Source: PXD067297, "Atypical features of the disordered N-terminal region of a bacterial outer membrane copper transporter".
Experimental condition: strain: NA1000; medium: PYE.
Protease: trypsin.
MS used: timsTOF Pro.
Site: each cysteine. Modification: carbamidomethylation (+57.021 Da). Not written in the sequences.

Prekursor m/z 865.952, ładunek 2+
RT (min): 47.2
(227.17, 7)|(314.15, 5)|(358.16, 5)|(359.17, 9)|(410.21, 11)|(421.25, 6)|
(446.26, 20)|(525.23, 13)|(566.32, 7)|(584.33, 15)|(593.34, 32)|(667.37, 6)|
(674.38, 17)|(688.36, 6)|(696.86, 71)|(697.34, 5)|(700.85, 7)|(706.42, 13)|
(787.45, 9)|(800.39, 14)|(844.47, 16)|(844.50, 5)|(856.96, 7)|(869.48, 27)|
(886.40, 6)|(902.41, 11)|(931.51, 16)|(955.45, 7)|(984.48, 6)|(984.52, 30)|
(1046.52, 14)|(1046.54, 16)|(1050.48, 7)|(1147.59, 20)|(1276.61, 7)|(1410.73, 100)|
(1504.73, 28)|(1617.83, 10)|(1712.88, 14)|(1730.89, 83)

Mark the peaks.
446.26 = y4 | 674.38 = y6 +DI | 787.45 = y7 +L | 844.47 = y8 +G | 931.51 = y9 +S | 1046.54 = y10 +D | 1147.59 = y11 +T | 1276.61 = y12 +E | 1504.73 = y14 +LD | 1617.83 = y15 +I | 227.17 = b2 +LI | 584.33 = b5 +LDE | 800.39 = b7 +TD | 566.32 = b5-H2O | 667.37 = b6-H2O | 856.96 = parent-H2O(2+) | 1730.89 = parent | 358.16 = int(LDE)

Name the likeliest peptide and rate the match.
LILDETDSGLDIDALK
Confidence: 99%
Close rivals: none

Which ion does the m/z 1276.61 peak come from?
The annotation at m/z 1276.61 is y12, which stands for the last 12 residues (ETDSGLDIDALK), charge 1+.

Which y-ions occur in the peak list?
y4, y6, y7, y8, y9, y10, y11, y12, y14 and y15.